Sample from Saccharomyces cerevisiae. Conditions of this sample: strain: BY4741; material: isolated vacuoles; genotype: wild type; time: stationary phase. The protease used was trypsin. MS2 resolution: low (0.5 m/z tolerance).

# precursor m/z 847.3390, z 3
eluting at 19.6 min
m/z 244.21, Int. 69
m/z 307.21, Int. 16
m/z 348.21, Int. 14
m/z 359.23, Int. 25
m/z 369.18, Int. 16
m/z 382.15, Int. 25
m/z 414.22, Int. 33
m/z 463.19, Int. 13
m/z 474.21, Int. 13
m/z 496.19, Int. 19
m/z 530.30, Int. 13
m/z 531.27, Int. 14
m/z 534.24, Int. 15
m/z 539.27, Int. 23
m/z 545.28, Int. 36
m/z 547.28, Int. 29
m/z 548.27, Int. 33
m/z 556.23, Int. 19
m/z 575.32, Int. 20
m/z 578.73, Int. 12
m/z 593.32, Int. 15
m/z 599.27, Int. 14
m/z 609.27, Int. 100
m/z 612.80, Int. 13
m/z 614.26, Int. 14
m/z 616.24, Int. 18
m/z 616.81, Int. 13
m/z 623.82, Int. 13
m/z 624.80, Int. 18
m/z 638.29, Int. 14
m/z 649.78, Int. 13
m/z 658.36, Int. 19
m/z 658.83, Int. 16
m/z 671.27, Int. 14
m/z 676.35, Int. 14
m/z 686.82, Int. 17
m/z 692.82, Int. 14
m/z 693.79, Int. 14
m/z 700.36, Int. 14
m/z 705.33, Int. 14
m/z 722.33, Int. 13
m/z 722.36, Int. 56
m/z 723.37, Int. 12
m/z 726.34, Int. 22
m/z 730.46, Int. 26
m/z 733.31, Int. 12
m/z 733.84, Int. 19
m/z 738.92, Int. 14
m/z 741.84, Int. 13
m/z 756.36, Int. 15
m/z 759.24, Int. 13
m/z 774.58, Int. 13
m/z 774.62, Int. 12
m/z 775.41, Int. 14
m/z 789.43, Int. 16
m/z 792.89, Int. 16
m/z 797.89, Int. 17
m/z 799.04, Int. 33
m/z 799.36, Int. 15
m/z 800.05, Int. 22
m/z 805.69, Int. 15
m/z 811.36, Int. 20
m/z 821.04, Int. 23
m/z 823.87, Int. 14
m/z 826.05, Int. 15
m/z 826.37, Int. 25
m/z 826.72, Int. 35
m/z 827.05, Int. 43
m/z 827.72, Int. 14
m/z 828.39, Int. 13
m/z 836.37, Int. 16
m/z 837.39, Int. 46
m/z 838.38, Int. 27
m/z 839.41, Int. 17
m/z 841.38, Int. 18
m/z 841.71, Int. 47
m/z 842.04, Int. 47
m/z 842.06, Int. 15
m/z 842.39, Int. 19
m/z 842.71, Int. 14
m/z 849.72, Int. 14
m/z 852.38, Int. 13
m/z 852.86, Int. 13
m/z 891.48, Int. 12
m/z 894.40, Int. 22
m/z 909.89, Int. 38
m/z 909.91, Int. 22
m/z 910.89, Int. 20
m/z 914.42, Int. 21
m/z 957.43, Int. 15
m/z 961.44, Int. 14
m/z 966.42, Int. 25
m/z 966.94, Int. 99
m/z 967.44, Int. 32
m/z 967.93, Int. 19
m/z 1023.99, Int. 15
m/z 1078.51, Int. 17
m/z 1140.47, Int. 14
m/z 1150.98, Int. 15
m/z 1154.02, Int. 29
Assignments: 244.21 y2, 359.23 y3, 382.15 b3, 414.22 y7 2+, 496.19 b4 or y4, 578.73 b10 2+, 593.32 y5-H2O, 609.27 b5, 612.80 y10 2+, 658.83 b11 2+, 692.82 y11 2+, 705.33 b6-NH3, 722.36 b6, 723.37 b6 13C, 726.34 y6, 823.87 y13 2+, 837.39 b7, 838.38 b7 13C, 841.71 p-H2O 3+, 852.38 y14 2+, 894.40 b8, 909.89 y15 2+, 914.42 y8, 966.42 y16 2+
Call: M[Oxidation]SM[Oxidation]NLIDGFDC[Carbamidomethyl]FYSTDDHDPK
Assignment confidence: 0.99
Could also be: n/a
Elemental formula: C107H154N26O40S3 | Explained intensity: 32% | Backbone bonds with an ion: 12 of 20 | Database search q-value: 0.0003 | Protein match: Vacuolar v-SNARE NYV1 (NYV1, Q12255) | Protein positions: 69-89 | Neutral mass: 2538.995 Da